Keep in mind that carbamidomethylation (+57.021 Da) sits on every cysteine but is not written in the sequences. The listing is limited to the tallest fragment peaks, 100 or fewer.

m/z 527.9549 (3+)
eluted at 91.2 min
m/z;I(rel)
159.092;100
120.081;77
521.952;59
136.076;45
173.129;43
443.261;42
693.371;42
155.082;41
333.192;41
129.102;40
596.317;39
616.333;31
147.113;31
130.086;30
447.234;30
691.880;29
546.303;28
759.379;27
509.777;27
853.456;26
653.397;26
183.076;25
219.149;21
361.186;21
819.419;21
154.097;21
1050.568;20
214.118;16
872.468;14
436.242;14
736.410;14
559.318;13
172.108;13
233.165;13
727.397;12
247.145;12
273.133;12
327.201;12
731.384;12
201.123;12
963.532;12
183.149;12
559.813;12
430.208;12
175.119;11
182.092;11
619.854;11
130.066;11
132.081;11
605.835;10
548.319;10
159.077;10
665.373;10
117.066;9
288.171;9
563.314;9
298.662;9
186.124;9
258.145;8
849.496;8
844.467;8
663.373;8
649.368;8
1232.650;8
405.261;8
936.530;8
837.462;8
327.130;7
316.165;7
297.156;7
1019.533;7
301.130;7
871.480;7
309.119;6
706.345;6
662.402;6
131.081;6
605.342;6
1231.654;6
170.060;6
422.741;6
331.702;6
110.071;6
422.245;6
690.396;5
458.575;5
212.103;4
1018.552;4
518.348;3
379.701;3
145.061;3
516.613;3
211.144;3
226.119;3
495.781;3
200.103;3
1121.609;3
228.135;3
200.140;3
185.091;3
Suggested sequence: QAGSIRYIFVNWK (99%)
Modified residues: none
Calculated monoisotopic mass: 1580.8463 Da
Intensity explained: 66%
Bonds covered: 10 of 12
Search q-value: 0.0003
Protein: Vitellogenin (NEMVEDRAFT_v1g205229, A7S177)
Species: Nematostella vectensis
Precursor neutral mass: 1580.843 Da
Residues the ladder does not order: R6-I8
Annotated peaks:
- 117.066: internal-GS-CO
- 120.081: imm. F
- 129.102: y1-H2O
- 130.086: y1-NH3
- 136.076: imm. Y
- 145.061: internal-GS
- 147.113: y1
- 159.092: imm. W
- 172.108: a2
- 173.129: internal-SI-CO
- 182.092: b2-H2O
- 183.076: b2-NH3
- 186.124: internal-VN-CO
- 200.103: b2
- 201.123: internal-SI
- 214.118: internal-VN
- 219.149: internal-FV-CO
- 247.145: internal-FV
- 258.145: internal-GSI
- 273.133: internal-NW-CO
- 298.662: b6-NH3²⁺
- 301.130: internal-NW
- 316.165: y2-NH3
- 327.130: b4-NH3
- 333.192: y2
- 361.186: internal-FVN
- 379.701: b7-H2O²⁺
- 430.208: y3-NH3
- 436.242: b8-H2O²⁺
- 447.234: y3
- 509.777: b9-H2O²⁺
- 521.952: precursor-H2O³⁺
- 546.303: y4
- 563.314: y8²⁺
- 596.317: b6-NH3
- 616.333: b11-H2O²⁺
- 619.854: y9²⁺
- 663.373: y10²⁺
- 691.880: y11²⁺
- 693.371: y5
- 727.397: y12²⁺
- 759.379: b7-NH3
- 871.480: b8-H2O
- 872.468: b8-NH3
- 1018.552: b9-H2O
- 1019.533: b9-NH3
- 1231.654: b11-H2O
- 1232.650: b11-NH3

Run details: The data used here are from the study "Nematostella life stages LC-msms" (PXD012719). Biological source: Nematostella vectensis. Cleaved with trypsin. Spectra were recorded on Q Exactive using HCD fragmentation.